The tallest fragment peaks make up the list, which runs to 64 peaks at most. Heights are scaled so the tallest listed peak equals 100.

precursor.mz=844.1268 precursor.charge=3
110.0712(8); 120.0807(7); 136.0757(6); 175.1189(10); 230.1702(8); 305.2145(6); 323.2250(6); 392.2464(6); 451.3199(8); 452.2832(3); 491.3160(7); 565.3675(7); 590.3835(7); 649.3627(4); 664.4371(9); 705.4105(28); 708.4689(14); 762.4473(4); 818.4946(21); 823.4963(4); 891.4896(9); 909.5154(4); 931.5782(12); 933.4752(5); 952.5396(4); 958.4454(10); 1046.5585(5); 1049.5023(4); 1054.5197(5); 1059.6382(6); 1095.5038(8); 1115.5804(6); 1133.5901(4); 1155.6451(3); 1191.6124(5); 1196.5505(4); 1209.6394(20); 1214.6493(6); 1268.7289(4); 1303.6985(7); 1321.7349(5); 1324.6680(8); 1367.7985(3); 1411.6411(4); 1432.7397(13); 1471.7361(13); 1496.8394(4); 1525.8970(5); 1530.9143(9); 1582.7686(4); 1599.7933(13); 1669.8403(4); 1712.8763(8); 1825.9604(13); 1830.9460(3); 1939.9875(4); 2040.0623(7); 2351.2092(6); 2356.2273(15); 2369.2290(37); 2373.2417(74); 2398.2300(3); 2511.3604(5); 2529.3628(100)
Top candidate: [TMTpro]-SVVDLIQFDQEEDTK[TMTpro]R
Probability correct: 99%
Chemical formula: C98[13C]14H182N24[15N]4O37
Matched intensity: 33%
Cleavages seen: 13 of 15
Species: Rattus norvegicus
Order not shown by the fragments: Q10-E11, T14-K15
Marked peaks: 175.1189 [y1+], 708.4689 [y3+], 823.4963 [y4+], 952.5396 [y5+], 1209.6394 [y7+], 1324.6680 [y8+], 1471.7361 [y9+], 1599.7933 [y10+], 1712.8763 [y11+], 1825.9604 [y12+], 2040.0623 [y14+], 392.2464 [b1+], 491.3160 [b2+], 590.3835 [b3+], 705.4105 [b4+], 818.4946 [b5+], 931.5782 [b6+], 1059.6382 [b7+], 1321.7349 [b9+], 1582.7686 [y10-NH3+], 120.0807 [imm. F], 305.2145 [tag ion]

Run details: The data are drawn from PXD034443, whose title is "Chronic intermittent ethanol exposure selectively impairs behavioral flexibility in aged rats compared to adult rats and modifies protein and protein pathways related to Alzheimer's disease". Organism of origin: Rattus norvegicus. Sample details: material: hippocampus; time: young adult (8 weeks old at start); tmt mix: ethanol gavage and water gavage rats; fraction: 24. Protein digestion was performed with trypsin. Instrument = Q Exactive HF.